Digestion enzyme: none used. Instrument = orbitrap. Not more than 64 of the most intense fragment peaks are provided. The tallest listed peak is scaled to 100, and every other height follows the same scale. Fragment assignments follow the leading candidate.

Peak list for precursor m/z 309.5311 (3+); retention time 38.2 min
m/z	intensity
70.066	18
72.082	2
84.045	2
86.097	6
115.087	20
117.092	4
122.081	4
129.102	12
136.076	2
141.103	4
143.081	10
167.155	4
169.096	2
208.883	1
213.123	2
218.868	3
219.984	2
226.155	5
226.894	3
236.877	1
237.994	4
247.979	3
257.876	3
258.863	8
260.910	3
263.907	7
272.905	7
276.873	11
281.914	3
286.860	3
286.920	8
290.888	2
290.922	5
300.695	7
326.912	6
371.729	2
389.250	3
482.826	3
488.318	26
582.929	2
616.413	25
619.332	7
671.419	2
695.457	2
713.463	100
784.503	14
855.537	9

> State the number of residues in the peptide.
9 residues in total.

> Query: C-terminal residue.
L/I = leucine or isoleucine.

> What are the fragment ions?
70.066 -> imm. P; 72.082 -> imm. V; 86.097 -> imm. L/I; 115.087 -> a2; 141.103 -> int(AP-CO); 143.081 -> b2; 169.096 -> int(AP); 226.155 -> int(PK); 389.250 -> y3; 488.318 -> y4; 616.413 -> y5; 695.457 -> y6-H2O; 713.463 -> y6; 784.503 -> y7; 855.537 -> y8

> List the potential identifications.
AAAPKVRTL (99%)

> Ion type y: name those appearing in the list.
y3, y4, y5, y6, y7 and y8.

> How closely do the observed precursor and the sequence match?
+0.6 ppm, based on a calculated m/z of 309.5309.

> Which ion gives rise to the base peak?
The ion y6 gives the peak at m/z 713.463; it corresponds to the last 6 residues (PKVRTL), charge 1+.